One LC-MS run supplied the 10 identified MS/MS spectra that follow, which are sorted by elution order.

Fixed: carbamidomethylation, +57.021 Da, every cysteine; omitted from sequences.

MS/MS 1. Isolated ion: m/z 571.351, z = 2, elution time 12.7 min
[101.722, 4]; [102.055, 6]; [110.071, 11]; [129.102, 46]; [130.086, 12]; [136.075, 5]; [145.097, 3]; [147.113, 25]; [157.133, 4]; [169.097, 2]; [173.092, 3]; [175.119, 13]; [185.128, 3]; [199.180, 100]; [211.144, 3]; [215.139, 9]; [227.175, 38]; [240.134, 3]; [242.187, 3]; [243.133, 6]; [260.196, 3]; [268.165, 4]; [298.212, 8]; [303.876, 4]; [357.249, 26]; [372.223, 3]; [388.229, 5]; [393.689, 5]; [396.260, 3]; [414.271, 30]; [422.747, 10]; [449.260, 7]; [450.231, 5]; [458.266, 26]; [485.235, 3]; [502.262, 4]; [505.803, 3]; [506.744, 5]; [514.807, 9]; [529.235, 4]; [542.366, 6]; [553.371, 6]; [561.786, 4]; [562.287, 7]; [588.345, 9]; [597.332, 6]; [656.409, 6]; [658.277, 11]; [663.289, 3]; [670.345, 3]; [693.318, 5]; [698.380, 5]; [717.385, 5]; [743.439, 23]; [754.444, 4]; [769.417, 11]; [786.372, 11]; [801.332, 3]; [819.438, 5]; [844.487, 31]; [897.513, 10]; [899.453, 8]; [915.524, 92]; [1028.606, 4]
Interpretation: LIATSNKPAVK
Assignment confidence: very high
Fragment assignments:
- 147.113: y1
- 414.271: y4
- 542.366: y5
- 656.409: y6
- 743.439: y7
- 372.223: y7^2+
- 844.487: y8
- 422.747: y8^2+
- 915.524: y9
- 458.266: y9^2+
- 1028.606: y10
- 514.807: y10^2+
- 227.175: b2
- 298.212: b3
- 129.102: y1-H2O
- 130.086: y1-NH3
- 396.260: y4-H2O
- 897.513: y9-H2O
- 449.260: y9-H2O^2+
- 505.803: y10-H2O^2+
- 199.180: a2
- 145.097: int AT-CO
- 157.133: int IA-CO
- 169.097: int PA
- 173.092: int AT
- 185.128: int IA
- 268.165: int PAV

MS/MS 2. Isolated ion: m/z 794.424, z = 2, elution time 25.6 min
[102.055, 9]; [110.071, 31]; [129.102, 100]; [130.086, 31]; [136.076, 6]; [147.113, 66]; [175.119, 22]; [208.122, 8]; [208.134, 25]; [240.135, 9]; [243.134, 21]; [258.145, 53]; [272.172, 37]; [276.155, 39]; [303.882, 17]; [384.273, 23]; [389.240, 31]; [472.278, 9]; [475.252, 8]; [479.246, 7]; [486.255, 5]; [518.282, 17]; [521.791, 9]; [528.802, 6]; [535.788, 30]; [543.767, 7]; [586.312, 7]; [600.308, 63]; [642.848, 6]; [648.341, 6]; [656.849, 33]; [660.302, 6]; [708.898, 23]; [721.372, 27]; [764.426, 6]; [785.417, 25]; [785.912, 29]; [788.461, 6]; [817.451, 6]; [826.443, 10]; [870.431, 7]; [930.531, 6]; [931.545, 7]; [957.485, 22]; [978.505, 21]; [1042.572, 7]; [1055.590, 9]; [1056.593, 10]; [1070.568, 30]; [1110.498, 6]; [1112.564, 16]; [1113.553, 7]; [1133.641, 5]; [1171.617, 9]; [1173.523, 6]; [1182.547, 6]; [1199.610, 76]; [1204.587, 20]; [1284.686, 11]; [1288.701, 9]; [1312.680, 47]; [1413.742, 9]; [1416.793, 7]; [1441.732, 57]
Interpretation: KVRPSEEMLELEK
Assignment confidence: very high
Fragment assignments:
- 147.113: y1
- 276.155: y2
- 389.240: y3
- 518.282: y4
- 1204.587: y10
- 384.273: b3
- 826.443: b7
- 957.485: b8
- 479.246: b8^2+
- 1070.568: b9
- 535.788: b9^2+
- 1199.610: b10
- 600.308: b10^2+
- 1312.680: b11
- 656.849: b11^2+
- 1441.732: b12
- 721.372: b12^2+
- 129.102: y1-H2O
- 130.086: y1-NH3
- 258.145: y2-H2O
- 648.341: b11-NH3^2+
- 1042.572: a9
- 1171.617: a10
- 1413.742: a12
- 785.417: prec-H2O^2+
- 785.912: prec-NH3^2+
- 243.134: int LE
- 102.055: E immonium

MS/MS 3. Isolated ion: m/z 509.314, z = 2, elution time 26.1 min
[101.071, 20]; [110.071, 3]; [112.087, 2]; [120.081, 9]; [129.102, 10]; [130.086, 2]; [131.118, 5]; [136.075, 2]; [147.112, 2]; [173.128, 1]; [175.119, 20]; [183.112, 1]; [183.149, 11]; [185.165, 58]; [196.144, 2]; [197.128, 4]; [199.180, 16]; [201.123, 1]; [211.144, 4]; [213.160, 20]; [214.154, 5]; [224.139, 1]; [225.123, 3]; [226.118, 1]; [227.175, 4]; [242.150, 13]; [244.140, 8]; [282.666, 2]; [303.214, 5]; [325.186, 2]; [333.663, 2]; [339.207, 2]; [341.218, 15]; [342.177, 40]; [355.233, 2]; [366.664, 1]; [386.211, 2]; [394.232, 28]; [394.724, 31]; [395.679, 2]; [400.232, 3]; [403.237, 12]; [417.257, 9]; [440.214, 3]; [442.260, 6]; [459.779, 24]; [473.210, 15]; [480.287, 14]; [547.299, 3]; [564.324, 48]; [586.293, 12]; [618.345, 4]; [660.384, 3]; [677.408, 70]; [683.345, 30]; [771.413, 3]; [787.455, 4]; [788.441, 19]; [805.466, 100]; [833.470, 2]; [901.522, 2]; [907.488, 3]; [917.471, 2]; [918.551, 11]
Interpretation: VLQIFNKR
Assignment confidence: very high
Fragment assignments:
- 175.119: y1
- 303.214: y2
- 417.257: y3
- 564.324: y4
- 282.666: y4^2+
- 677.408: y5
- 339.207: y5^2+
- 805.466: y6
- 403.237: y6^2+
- 918.551: y7
- 459.779: y7^2+
- 213.160: b2
- 341.218: b3
- 400.232: y3-NH3
- 547.299: y4-NH3
- 660.384: y5-NH3
- 788.441: y6-NH3
- 394.724: y6-NH3^2+
- 901.522: y7-NH3
- 185.165: a2
- 214.154: int LQ-CO
- 242.150: int LQ
- 355.233: int LQI
- 101.071: Q immonium
- 112.087: R-NH3 immonium
- 120.081: F immonium

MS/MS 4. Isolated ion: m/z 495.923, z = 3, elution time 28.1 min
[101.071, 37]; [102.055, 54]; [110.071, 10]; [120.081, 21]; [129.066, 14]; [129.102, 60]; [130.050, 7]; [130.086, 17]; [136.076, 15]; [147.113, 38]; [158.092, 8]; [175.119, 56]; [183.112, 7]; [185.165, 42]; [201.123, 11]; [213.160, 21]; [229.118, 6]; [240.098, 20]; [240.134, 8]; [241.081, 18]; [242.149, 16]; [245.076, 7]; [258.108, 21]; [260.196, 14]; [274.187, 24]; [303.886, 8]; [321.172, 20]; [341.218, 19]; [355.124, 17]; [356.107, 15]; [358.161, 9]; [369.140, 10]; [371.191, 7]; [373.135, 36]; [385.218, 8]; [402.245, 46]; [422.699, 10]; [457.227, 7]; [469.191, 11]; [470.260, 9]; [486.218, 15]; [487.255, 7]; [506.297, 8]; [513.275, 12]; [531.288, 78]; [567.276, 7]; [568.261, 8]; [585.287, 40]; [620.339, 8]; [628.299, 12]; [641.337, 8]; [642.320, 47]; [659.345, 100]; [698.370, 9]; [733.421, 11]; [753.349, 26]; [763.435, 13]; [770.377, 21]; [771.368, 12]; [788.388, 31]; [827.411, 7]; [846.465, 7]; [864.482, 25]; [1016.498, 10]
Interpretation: VLQEDLEQEQVR
Assignment confidence: very high
Fragment assignments:
- 175.119: y1
- 274.187: y2
- 402.245: y3
- 531.288: y4
- 659.345: y5
- 788.388: y6
- 1016.498: y8
- 213.160: b2
- 341.218: b3
- 470.260: b4
- 585.287: b5
- 698.370: b6
- 827.411: b7
- 158.092: y1-NH3
- 385.218: y3-NH3
- 513.275: y4-H2O
- 641.337: y5-H2O
- 642.320: y5-NH3
- 321.172: y5-H2O^2+
- 770.377: y6-H2O
- 771.368: y6-NH3
- 628.299: y10-H2O^2+
- 567.276: b5-H2O
- 568.261: b5-NH3
- 185.165: a2
- 201.123: int DL-CO
- 229.118: int DL
- 240.098: int QE-H2O
- 242.149: int LQ
- 245.076: int ED
- 258.108: int QE
- 355.124: int QED-H2O
- 358.161: int EDL
- 371.191: int LQE
- 373.135: int QED
- 486.218: int LQED
- 101.071: Q immonium
- 102.055: E immonium

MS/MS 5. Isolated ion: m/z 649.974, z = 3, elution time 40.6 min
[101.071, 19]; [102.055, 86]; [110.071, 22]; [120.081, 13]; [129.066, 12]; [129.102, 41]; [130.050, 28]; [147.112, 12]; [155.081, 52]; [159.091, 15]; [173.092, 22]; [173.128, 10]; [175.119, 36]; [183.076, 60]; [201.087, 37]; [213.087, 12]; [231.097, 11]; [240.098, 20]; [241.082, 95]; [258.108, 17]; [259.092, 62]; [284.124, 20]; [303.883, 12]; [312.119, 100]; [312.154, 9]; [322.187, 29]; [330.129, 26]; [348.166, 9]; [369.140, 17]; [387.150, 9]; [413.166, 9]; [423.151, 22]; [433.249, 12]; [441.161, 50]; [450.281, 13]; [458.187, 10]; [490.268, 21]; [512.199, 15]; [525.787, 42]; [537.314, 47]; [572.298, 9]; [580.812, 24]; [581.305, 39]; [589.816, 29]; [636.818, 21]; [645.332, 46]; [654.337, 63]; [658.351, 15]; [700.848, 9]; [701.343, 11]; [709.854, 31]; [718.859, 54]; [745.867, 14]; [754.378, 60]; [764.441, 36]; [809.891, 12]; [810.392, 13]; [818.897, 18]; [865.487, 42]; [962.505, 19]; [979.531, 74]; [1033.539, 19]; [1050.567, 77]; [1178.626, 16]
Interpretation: [-17.0265]-QAEEAEEQANTNLSKFR
Assignment confidence: very high
Fragment assignments:
- 175.119: y1
- 322.187: y2
- 450.281: y3
- 537.314: y4
- 764.441: y6
- 865.487: y7
- 433.249: y7^2+
- 979.531: y8
- 490.268: y8^2+
- 1050.567: y9
- 525.787: y9^2+
- 1178.626: y10
- 589.816: y10^2+
- 654.337: y11^2+
- 718.859: y12^2+
- 754.378: y13^2+
- 818.897: y14^2+
- 183.076: b2
- 312.119: b3
- 441.161: b4
- 512.199: b5
- 962.505: y8-NH3
- 1033.539: y9-NH3
- 580.812: y10-H2O^2+
- 581.305: y10-NH3^2+
- 645.332: y11-H2O^2+
- 709.854: y12-H2O^2+
- 745.867: y13-NH3^2+
- 809.891: y14-H2O^2+
- 810.392: y14-NH3^2+
- 423.151: b4-H2O
- 155.081: a2
- 284.124: a3
- 413.166: a4
- 173.092: int AE-CO
- 201.087: int AE
- 231.097: int EE-CO
- 240.098: int EQ-H2O
- 241.082: int EE-H2O
- 258.108: int EQ
- 259.092: int EE
- 330.129: int AEE
- 369.140: int EEQ-H2O
- 387.150: int EEQ
- 458.187: int AEEQ
- 101.071: Q immonium
- 102.055: E immonium
- 120.081: F immonium

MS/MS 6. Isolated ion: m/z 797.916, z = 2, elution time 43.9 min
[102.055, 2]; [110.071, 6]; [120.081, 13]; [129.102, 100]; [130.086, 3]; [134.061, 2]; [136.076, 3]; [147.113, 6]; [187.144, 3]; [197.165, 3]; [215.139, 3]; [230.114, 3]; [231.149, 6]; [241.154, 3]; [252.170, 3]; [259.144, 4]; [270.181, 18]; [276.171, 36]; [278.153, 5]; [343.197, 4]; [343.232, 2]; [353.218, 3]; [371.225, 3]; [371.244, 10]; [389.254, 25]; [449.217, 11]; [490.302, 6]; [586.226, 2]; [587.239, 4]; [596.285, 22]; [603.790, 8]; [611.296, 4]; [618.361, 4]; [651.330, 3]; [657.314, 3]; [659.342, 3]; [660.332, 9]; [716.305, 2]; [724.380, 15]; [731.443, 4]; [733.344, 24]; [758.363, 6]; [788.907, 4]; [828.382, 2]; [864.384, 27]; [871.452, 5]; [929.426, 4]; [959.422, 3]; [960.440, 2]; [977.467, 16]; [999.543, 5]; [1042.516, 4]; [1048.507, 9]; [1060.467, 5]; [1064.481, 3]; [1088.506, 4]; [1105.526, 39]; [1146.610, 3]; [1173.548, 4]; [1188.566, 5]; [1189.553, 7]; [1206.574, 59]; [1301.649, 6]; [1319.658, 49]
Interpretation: LTGAIMHFGNMKFK
Assignment confidence: high
Fragment assignments:
- 147.113: y1
- 215.139: b2
- 343.197: b4
- 724.380: b7
- 871.452: b8
- 1042.516: b10
- 1173.548: b11
- 1301.649: b12
- 651.330: b12^2+
- 129.102: y1-H2O
- 130.086: y1-NH3
- 276.171: y2-H2O
- 187.144: a2
- 788.907: prec-H2O^2+
- 110.071: H immonium
- 120.081: F immonium

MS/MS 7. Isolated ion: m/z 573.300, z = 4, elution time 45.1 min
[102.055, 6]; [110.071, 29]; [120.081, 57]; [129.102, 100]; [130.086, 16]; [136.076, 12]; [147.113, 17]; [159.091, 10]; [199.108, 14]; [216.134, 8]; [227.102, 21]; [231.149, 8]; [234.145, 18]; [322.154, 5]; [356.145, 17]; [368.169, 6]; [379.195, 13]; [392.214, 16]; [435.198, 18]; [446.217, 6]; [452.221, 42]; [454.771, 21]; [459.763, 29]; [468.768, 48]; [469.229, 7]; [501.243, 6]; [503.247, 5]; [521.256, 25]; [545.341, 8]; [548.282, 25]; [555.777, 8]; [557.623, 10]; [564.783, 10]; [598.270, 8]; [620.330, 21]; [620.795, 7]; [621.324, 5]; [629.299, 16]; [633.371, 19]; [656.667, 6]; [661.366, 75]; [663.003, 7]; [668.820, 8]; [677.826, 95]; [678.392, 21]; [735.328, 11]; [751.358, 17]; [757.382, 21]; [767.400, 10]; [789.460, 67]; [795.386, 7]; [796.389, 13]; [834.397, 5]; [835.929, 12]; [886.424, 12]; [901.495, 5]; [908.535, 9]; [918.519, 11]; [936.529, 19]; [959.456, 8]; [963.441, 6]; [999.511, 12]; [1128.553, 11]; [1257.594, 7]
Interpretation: YRDILKFPEELEHVESASK
Assignment confidence: very high
Fragment assignments:
- 147.113: y1
- 234.145: y2
- 392.214: y4
- 521.256: y5
- 620.330: y6
- 757.382: y7
- 379.195: y7^2+
- 886.424: y8
- 999.511: y9
- 1128.553: y10
- 564.783: y10^2+
- 1257.594: y11
- 629.299: y11^2+
- 677.826: y12^2+
- 452.221: y12^3+
- 751.358: y13^2+
- 501.243: y13^3+
- 435.198: b3
- 548.282: b4
- 661.366: b5
- 789.460: b6
- 936.529: b7
- 468.768: b7^2+
- 767.400: b12^2+
- 835.929: b13^2+
- 557.623: b13^3+
- 129.102: y1-H2O
- 130.086: y1-NH3
- 216.134: y2-H2O
- 503.247: y5-H2O
- 555.777: y10-H2O^2+
- 668.820: y12-H2O^2+
- 918.519: b7-H2O
- 459.763: b7-H2O^2+
- 633.371: a5
- 908.535: a7
- 199.108: int PE-CO
- 227.102: int PE
- 356.145: int PEE
- 469.229: int PEEL
- 598.270: int PEELE
- 735.328: int PEELEH
- 102.055: E immonium
- 110.071: H immonium
- 120.081: F immonium
- 136.076: Y immonium

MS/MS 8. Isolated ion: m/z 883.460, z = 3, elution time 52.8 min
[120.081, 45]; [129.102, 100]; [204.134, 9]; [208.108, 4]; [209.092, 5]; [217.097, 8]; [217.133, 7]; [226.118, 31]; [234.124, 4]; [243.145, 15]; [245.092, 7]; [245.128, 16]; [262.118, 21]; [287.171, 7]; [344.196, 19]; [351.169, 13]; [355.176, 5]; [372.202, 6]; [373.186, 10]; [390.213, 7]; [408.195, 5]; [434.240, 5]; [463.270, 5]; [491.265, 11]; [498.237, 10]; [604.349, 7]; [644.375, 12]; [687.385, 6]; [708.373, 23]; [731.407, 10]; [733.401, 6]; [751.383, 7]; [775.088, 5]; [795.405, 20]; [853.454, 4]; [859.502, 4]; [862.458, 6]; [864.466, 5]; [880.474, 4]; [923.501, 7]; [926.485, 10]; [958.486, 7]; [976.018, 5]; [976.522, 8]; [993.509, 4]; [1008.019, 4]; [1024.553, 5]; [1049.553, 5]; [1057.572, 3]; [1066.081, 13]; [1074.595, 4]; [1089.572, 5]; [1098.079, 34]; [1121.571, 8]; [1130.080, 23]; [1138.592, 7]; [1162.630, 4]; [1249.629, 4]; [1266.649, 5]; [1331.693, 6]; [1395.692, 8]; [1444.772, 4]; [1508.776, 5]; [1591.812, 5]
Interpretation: FNKPFVFLM[+15.9949]IEQNTKSPLFM[+15.9949]GK
Assignment confidence: very high
Fragment assignments:
- 204.134: y2
- 351.169: y3
- 498.237: y4
- 708.373: y6
- 795.405: y7
- 923.501: y8
- 1024.553: y9
- 1138.592: y10
- 1266.649: y11
- 1395.692: y12
- 1508.776: y13
- 958.486: y16^2+
- 1008.019: y17^2+
- 1130.080: y19^2+
- 262.118: b2
- 390.213: b3
- 733.401: b6
- 880.474: b7
- 129.102: y1-H2O
- 287.171: y3-CH4SO
- 434.240: y4-CH4SO
- 644.375: y6-CH4SO
- 731.407: y7-CH4SO
- 859.502: y8-CH4SO
- 1074.595: y10-CH4SO
- 1121.571: y10-NH3
- 1249.629: y11-NH3
- 1331.693: y12-CH4SO
- 1444.772: y13-CH4SO
- 1591.812: y14-CH4SO
- 926.485: y16-CH4SO^2+
- 976.018: y17-CH4SO^2+
- 1098.079: y19-CH4SO^2+
- 245.092: b2-NH3
- 372.202: b3-H2O
- 373.186: b3-NH3
- 862.458: b7-H2O
- 976.522: b8-NH3
- 234.124: a2
- 217.133: int PF-CO
- 243.145: int NK
- 245.128: int PF
- 344.196: int PFV
- 408.195: int FLM[+15.9949]
- 491.265: int PFVF
- 604.349: int PFVFL
- 751.383: int PFVFLM[+15.9949]
- 120.081: F immonium

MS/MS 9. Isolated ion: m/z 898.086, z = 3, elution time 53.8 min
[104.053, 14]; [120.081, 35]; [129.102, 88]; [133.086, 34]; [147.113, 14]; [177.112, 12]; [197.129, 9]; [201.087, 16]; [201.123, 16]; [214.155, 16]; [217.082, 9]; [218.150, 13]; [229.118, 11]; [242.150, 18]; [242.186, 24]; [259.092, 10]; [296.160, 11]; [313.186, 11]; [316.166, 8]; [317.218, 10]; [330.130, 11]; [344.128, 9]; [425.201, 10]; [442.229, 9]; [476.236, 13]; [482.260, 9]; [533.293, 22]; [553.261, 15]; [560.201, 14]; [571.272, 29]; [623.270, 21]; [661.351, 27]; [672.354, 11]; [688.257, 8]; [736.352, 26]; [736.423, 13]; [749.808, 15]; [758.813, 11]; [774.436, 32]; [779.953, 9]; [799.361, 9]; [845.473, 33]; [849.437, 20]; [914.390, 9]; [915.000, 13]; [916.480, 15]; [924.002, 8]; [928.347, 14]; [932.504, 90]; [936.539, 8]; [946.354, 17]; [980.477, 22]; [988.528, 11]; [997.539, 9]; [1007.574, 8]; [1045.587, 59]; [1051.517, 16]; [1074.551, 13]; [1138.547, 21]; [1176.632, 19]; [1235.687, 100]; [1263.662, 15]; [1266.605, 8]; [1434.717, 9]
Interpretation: QLAEEPMDTDQGNSMLSAIQSEVAK
Assignment confidence: very high
Fragment assignments:
- 147.113: y1
- 218.150: y2
- 317.218: y3
- 533.293: y5
- 661.351: y6
- 774.436: y7
- 845.473: y8
- 932.504: y9
- 1045.587: y10
- 1176.632: y11
- 1263.662: y12
- 1434.717: y14
- 242.150: b2
- 313.186: b3
- 442.229: b4
- 571.272: b5
- 799.361: b7
- 914.390: b8
- 129.102: y1-H2O
- 201.123: y2-NH3
- 296.160: b3-NH3
- 425.201: b4-NH3
- 553.261: b5-H2O
- 214.155: a2
- 201.087: int AE
- 217.082: int DT
- 229.118: int EV
- 259.092: int EE
- 330.130: int AEE
- 344.128: int PMD
- 560.201: int PMDTD
- 688.257: int PMDTDQ
- 104.053: M immonium

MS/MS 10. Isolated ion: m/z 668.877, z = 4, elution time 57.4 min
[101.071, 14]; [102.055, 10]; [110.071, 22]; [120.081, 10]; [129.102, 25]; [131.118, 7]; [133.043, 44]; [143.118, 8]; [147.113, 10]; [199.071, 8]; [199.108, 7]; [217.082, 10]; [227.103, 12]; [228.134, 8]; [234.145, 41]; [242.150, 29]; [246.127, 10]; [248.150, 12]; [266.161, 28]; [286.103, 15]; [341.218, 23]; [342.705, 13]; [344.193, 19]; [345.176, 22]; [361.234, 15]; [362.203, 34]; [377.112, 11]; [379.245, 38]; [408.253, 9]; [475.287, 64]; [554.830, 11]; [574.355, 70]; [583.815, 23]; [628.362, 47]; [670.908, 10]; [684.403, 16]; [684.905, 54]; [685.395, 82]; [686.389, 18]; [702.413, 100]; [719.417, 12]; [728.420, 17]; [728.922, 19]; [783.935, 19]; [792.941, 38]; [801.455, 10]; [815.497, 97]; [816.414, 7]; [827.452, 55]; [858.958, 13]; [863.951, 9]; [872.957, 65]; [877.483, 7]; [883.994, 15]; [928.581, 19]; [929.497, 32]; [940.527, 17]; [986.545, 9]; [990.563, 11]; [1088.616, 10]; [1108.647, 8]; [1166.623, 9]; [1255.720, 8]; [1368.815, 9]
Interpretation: HKIPVKYLEFISECIIQVLQSK
Assignment confidence: very high
Fragment assignments:
- 147.113: y1
- 234.145: y2
- 362.203: y3
- 475.287: y4
- 574.355: y5
- 702.413: y6
- 815.497: y7
- 408.253: y7^2+
- 928.581: y8
- 1088.616: y9
- 266.161: b2
- 379.245: b3
- 1108.647: b9
- 554.830: b9^2+
- 1255.720: b10
- 628.362: b10^2+
- 684.905: b11^2+
- 728.420: b12^2+
- 792.941: b13^2+
- 872.957: b14^2+
- 929.497: b15^2+
- 129.102: y1-H2O
- 344.193: y3-H2O
- 345.176: y3-NH3
- 684.403: y6-H2O
- 342.705: y6-H2O^2+
- 248.150: b2-H2O
- 361.234: b3-H2O
- 719.417: b12-H2O^2+
- 783.935: b13-H2O^2+
- 863.951: b14-H2O^2+
- 199.071: int SE-H2O
- 217.082: int SE
- 228.134: int QV
- 242.150: int IQ
- 341.218: int IQV
- 377.112: int SEC
- 101.071: Q immonium
- 102.055: E immonium
- 110.071: H immonium
- 120.081: F immonium
- 133.043: C(cam) immonium
- 728.922: b12^2+ 13C

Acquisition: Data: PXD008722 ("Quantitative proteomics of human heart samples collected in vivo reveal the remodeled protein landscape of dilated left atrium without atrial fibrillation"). The sample originates from Homo sapiens. Deep label-free proteomics of cardiac biopsies taken during mitral valve surgery from patients with mitral valve regurgitation and dilated left atrium but no atrial fibrillation, comparing right atrium, left atrium and left ventricle. These runs cover only right atrial biopsies from three individuals, each pre-fractionated into 12 high-pH fractions. Sample conditions: material: right atrium biopsy; clinical group: mitral valve regurgitation; fraction: 7. Proteins were cut into peptides with trypsin. Mass spectrometer Q Exactive, fragmentation HCD.